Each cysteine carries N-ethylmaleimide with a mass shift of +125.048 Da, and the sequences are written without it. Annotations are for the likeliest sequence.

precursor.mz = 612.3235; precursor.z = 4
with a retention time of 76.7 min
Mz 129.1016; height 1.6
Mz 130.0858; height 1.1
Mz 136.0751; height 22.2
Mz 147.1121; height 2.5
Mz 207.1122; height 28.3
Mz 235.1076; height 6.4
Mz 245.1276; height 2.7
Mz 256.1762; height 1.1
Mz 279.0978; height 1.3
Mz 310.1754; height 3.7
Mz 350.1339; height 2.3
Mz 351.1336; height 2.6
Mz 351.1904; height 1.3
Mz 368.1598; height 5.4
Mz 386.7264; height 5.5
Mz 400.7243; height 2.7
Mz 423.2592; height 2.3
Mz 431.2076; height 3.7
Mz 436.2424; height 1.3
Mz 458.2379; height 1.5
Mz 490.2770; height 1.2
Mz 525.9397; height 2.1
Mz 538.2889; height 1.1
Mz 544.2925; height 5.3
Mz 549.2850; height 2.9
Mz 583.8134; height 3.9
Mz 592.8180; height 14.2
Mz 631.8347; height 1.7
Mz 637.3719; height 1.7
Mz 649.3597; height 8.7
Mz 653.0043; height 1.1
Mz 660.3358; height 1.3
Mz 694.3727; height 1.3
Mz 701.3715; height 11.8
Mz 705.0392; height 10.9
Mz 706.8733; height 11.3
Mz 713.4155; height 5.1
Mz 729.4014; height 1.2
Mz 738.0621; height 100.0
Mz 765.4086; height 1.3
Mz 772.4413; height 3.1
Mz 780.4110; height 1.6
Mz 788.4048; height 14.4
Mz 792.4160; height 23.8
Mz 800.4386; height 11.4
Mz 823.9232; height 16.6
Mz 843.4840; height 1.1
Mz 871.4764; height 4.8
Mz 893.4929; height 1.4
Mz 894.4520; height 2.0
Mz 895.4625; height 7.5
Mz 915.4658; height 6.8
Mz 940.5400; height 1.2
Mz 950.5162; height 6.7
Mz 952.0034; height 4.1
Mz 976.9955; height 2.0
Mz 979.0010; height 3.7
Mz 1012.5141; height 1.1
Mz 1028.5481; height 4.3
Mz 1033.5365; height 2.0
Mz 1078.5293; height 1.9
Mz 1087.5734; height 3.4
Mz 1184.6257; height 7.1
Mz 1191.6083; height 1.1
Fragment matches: y1 +K (147.1121), y2 +Y (310.1754), y3 +I (423.2592), y4 +D (538.2889), y6 +LE (780.4110), y7 +L (893.4929), y8 +G (950.5162), y9 +H (1087.5734), y9^2 (544.2925), y10 +P (1184.6257), y10^2 (592.8180), y11^2 +L (649.3597), y12^2 +D (706.8733), y13^2 +Y (788.4048), y13^3 (525.9397), y14^2 +A (823.9232), y18^2 (979.0010), y18^3 (653.0043), y19^3 +R (705.0392), y20^3 +V (738.0621), y21^3 +Y (792.4160), b2 +AY (235.1076), b4 +VR (490.2770), b7 +PGG (701.3715), b7^2 (351.1904), b8 +V (800.4386), b8^2 (400.7243), b9 +A (871.4764), b9^2 (436.2424), b12^2 +YDL (631.8347), b19^2 (1012.5141), y1-18 (129.1016), y1-17 (130.0858), y10-18^2 (583.8134), a2 (207.1122), a8 (772.4413), a9 (843.4840), int VR (256.1762), int YD (279.0978), int AYD (350.1339), imm Y (136.0751)
Rank 1: AYVRPGGVAYDLPHGLLEDIYK
Assignment confidence: almost certain
Elemental formula: C114H172N28O32
Error: -1.8 ppm
Share of listed intensity explained: 84%
Cleavages seen: 18 of 21
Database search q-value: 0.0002
Neutral mass: 2445.265 Da
Termini: one end was not made by the enzyme
Residues the ladder does not order: P5-G7, L17-E18

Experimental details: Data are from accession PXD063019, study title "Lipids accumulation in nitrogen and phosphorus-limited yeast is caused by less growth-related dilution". The study covers Yarrowia lipolytica and Rhodotorula toruloides. Proteins were digested with trypsin. Spectra were acquired by HCD fragmentation.